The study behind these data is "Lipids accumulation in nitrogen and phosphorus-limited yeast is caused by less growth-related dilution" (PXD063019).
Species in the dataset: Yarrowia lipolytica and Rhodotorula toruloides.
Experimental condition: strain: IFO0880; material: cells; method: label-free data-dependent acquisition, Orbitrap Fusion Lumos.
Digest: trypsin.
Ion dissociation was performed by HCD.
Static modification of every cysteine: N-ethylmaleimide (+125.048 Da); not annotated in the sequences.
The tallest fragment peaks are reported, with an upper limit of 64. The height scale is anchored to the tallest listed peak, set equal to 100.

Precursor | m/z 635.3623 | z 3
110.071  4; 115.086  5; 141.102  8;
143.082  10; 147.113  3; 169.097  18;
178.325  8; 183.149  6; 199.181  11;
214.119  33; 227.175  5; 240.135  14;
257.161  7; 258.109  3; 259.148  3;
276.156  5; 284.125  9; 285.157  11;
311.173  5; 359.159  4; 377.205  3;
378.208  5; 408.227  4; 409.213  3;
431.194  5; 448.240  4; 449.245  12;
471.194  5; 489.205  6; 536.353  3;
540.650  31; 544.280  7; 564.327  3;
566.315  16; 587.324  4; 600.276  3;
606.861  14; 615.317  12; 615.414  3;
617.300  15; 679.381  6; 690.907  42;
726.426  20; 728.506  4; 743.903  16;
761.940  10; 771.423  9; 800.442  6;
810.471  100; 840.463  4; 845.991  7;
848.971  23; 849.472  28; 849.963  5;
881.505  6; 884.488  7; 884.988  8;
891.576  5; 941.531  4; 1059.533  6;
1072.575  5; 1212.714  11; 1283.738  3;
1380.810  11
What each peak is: 615.414 (y5) | 728.506 (y6) | 891.576 (y7) | 1212.714 (y10) | 606.861 (y10^2) | 1283.738 (y11) | 1380.810 (y12) | 690.907 (y12^2) | 726.426 (y13^2) | 761.940 (y14^2) | 810.471 (y15^2) | 845.991 (y16^2) | 564.327 (y16^3) | 881.505 (y17^2) | 143.082 (b2) | 214.119 (b3) | 285.157 (b4) | 771.423 (b10-H2O) | 115.086 (a2) | 257.161 (a4) | 141.102 (AP-CO internal) | 169.097 (AP internal) | 199.181 (LI-CO internal) | 227.175 (LI internal) | 240.135 (AAP internal) | 311.173 (AAAP internal) | 408.227 (PAAPA internal) | 110.071 (H immonium)
Possible identities:
* AAAAPAAPAPSHYLITLLR [secure]
Monoisotopic mass: 1903.0680 Da; Precursor error: -1.5 ppm; Matched intensity: 57%; Cleavages seen: 11 of 18; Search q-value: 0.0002; From protein: Proteophosphoglycan ppg4 (FGENESH: predicted gene_15.32, A0A0K3CR01); Observed mass: 1903.065 Da